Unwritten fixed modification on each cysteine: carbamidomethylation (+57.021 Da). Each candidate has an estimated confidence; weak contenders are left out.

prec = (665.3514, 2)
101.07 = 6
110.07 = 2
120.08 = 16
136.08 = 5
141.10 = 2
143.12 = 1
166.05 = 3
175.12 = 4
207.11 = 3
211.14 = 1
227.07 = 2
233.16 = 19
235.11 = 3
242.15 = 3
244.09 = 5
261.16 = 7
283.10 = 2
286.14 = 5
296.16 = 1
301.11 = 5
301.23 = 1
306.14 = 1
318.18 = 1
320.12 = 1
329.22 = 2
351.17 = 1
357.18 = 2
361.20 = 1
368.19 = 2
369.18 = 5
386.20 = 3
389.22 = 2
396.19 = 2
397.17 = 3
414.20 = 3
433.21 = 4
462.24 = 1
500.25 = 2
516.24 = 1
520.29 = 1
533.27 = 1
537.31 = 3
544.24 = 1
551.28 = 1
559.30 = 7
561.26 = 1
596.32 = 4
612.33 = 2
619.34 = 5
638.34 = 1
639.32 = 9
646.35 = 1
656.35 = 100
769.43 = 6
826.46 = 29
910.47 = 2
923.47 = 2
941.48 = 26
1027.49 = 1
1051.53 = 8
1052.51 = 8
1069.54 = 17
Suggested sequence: FLQDGLPPTWR
Match probability: 99%
PTMs: none | Formula: C63H92N16O16 | Matched intensity: 81% | Bonds covered: 9 of 10 | Neutral mass: 1328.688 Da | Stretches of unproven order: F1-L2
Fragment assignments: {"656.35": "y5+", "826.46": "y7+", "941.48": "y8+", "233.16": "a2+", "1069.54": "y9+", "120.08": "imm(F)", "639.32": "y5-NH3+", "1052.51": "y9-NH3+", "1051.53": "y9-H2O+", "559.30": "y4+", "261.16": "b2+", "101.07": "imm(Q)", "769.43": "y6+", "286.14": "int(DGL)", "244.09": "int(QD)", "301.11": "int(QDG)", "175.12": "y1+", "414.20": "int(LQDG)", "242.15": "int(LQ)", "389.22": "b3+", "923.47": "y8-H2O+", "357.18": "int(LQD)", "638.34": "y5-H2O+", "361.20": "y2+", "561.26": "b5+", "296.16": "int(PPT)", "462.24": "y3+", "544.24": "b5-NH3+", "533.27": "a5+", "211.14": "int(LP)"}

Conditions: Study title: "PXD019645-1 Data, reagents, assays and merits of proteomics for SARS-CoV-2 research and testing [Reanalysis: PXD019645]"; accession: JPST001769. Peptides were produced with trypsin as the protease. Acquisition was done on Orbitrap Fusion Lumos.